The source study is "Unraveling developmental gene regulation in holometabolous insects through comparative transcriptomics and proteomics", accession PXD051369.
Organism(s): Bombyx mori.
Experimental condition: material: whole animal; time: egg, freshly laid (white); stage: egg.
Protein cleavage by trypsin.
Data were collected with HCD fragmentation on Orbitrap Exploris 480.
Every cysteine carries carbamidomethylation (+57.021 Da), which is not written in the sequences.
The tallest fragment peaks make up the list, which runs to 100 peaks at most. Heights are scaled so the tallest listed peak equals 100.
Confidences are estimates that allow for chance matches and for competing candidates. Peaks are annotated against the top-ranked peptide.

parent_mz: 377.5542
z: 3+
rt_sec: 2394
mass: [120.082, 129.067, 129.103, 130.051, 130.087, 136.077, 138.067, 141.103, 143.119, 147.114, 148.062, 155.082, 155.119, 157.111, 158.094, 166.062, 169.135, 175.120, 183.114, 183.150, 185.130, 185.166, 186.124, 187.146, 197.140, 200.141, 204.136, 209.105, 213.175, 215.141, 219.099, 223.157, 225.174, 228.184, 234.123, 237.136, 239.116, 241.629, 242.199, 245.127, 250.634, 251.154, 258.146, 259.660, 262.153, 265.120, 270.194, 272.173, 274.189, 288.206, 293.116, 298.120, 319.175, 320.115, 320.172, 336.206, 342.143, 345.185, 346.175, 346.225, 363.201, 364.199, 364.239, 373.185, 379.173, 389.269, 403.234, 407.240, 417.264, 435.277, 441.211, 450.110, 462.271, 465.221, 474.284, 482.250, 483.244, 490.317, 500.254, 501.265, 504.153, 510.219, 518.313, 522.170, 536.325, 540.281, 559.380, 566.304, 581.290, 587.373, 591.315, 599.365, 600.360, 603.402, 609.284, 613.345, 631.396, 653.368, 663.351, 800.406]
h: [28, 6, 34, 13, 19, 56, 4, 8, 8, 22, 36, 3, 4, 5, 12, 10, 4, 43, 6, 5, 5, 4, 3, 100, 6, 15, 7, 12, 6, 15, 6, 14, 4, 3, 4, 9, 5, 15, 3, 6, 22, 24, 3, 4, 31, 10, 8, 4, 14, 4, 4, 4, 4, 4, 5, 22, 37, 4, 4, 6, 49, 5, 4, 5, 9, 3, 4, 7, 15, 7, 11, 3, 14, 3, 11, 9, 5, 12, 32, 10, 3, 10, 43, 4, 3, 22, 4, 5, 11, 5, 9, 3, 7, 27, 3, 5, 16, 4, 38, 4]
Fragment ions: y1+ +R = 175.12, y2+ +S = 262.15, y3+ +T = 363.20, y4++ +H = 250.63, y5+ +I = 613.35, b2+ +RI = 270.19, b3+ +F = 417.26, b4+ +T = 518.31, b4++ = 259.66, b5+ +I = 631.40, y1-H2O+ = 157.11, y1-NH3+ = 158.09, y2-NH3+ = 245.13, y3-NH3+ = 346.18, y4-H2O+ = 482.25, y4-H2O++ = 241.63, a2+ = 242.20, a3+ = 389.27, a4+ = 490.32, a5+ = 603.40, imm(F) = 120.08
First choice: RIFTIHTSR 0.99
Modifications: none
Elemental formula: C50H83N17O13
Theoretical neutral mass: 1129.6356 Da
Mass error: +4.5 ppm
Share of listed intensity explained: 29%
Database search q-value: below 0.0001
Organism: Bombyx mori
Measured neutral mass: 1129.641 Da